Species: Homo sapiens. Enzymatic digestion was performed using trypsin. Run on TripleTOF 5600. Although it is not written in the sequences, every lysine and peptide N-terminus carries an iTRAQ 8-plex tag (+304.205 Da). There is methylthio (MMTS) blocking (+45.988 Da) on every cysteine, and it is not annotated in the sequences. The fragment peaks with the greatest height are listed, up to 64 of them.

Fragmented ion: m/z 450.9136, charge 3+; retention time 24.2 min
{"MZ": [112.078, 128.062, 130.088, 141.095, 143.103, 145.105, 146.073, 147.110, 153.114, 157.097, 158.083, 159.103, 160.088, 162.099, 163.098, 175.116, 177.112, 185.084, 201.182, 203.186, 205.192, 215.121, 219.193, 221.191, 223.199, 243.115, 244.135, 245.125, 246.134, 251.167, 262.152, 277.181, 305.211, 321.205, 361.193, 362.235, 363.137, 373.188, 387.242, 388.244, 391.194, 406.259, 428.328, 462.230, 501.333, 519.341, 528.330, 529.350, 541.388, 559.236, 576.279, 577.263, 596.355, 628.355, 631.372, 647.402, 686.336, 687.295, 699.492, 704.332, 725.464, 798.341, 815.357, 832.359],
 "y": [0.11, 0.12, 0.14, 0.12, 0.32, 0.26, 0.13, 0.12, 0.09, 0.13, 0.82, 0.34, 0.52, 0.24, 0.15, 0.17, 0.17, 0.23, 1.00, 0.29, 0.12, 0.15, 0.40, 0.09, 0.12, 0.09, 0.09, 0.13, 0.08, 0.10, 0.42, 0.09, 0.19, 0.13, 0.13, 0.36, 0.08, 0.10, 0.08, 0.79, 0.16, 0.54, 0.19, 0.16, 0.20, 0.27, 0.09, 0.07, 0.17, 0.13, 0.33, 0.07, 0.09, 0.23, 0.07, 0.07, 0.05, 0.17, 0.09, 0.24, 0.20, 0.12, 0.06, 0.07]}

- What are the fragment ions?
  175.12 = y1; 245.13 = y2-NH3; 262.15 = y2; 305.21 = tag ion; 373.19 = y3-H2O; 391.19 = y3; 406.26 = b1; 462.23 = y4; 501.33 = b2-H2O; 519.34 = b2; 559.24 = y5-NH3; 576.28 = y5; 647.40 = b3; 687.30 = y6-NH3; 704.33 = y6; 815.36 = y7-NH3

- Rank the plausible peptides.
  1. TLQQNAESR 0.99

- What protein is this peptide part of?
  BAG family molecular chaperone regulator 2 (BAG2, O95816), residues 201 to 209.

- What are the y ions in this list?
  y1, y2, y3, y4, y5 and y6.